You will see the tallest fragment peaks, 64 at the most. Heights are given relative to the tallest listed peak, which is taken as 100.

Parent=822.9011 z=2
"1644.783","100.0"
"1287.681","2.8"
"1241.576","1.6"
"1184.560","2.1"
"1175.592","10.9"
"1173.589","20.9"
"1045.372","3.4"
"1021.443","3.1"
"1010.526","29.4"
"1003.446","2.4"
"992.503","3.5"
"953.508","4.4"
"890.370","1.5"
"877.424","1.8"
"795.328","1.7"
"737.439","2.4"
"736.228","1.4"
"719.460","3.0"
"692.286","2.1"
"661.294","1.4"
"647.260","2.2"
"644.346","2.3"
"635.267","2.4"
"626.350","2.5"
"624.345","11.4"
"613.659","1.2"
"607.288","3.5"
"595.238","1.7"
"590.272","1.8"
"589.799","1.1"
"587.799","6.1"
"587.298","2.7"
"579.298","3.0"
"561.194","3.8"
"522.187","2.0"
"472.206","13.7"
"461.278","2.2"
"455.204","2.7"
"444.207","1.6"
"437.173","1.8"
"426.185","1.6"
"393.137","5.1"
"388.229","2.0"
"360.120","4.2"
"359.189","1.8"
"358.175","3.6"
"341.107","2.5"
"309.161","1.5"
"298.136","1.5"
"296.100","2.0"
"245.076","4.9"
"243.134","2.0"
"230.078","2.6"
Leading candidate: GGDEIYGESIYTK[+57.0215]R (fair, 70%) / anything else (speculative, 30%)
Labelled peaks: {"461.278": "y3", "624.345": "y4", "737.439": "y5", "953.508": "y7", "1010.526": "y8", "1173.589": "y9", "587.298": "y9 2+", "230.078": "b3", "472.206": "b5", "635.267": "b6", "692.286": "b7", "1021.443": "b10", "992.503": "y8-H2O", "341.107": "b4-H2O", "890.370": "b9-H2O", "1003.446": "b10-H2O", "444.207": "a5", "1644.783": "prec"}

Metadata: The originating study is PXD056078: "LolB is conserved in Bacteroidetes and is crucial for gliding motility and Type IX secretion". Source species: Flavobacterium johnsoniae. enzyme=trypsin. Acquired on timsTOF Pro.